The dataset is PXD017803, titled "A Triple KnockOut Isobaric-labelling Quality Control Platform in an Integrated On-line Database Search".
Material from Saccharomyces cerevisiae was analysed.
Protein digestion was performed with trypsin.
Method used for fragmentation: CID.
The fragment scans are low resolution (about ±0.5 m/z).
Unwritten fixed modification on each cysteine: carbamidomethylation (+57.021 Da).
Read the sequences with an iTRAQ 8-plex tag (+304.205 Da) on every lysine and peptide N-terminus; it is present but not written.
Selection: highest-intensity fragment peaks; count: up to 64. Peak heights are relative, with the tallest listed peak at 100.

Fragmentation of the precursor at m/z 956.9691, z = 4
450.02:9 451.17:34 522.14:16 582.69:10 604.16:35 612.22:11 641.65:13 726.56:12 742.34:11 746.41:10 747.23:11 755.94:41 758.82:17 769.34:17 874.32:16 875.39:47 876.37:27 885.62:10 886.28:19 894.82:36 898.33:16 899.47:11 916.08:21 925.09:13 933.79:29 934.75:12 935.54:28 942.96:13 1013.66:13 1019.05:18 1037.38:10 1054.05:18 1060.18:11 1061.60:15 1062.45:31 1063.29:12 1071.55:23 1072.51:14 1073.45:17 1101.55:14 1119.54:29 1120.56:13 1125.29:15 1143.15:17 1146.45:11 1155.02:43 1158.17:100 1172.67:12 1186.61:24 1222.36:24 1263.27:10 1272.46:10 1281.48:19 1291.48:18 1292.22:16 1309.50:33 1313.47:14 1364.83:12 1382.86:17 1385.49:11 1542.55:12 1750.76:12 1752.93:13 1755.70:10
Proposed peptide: QEGQQPVTSQEGQSVADQIGATGYYECSAK (0.99)
Modified residues: only the fixed ones; Explained intensity: 55%; Backbone bonds with an ion: 18 of 29; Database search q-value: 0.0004; Observed mass: 3823.847 Da; Stretches of unproven order: Q1-Q4, P6-V7, S9-E11, G12-Q13, V15-D17, G23-Y24, C27-S28
Peaks accounted for:
450.02 9 none
451.17 34 y1+
522.14 16 y2+
582.69 10 none
604.16 35 none
612.22 11 none
641.65 13 none
726.56 12 none
742.34 11 none
746.41 10 none
747.23 11 b4+
755.94 41 y11++
758.82 17 none
769.34 17 y4+
874.32 16 none
875.39 47 b5+
876.37 27 b5+ isotope
885.62 10 none
886.28 19 none
894.82 36 b14++
898.33 16 y5+
899.47 11 y5+ isotope
916.08 21 none
925.09 13 none
933.79 29 none
934.75 12 none
935.54 28 b15-H2O++
942.96 13 none
1013.66 13 none
1019.05 18 y16++
1037.38 10 b17++
1054.05 18 none
1060.18 11 none
1061.60 15 y6+
1062.45 31 y17++
1063.29 12 none
1071.55 23 b7+
1072.51 14 b7+ isotope
1073.45 17 none
1101.55 14 b18++
1119.54 29 none
1120.56 13 none
1125.29 15 none
1143.15 17 none
1146.45 11 none
1155.02 43 y19++
1158.17 100 b19++
1172.67 12 b8+
1186.61 24 b20++
1222.36 24 b21++
1263.27 10 none
1272.46 10 b22++
1281.48 19 y8+
1291.48 18 none
1292.22 16 b23-H2O++
1309.50 33 none
1313.47 14 none
1364.83 12 none
1382.86 17 b24++
1385.49 11 none
1542.55 12 none
1750.76 12 none
1752.93 13 none
1755.70 10 none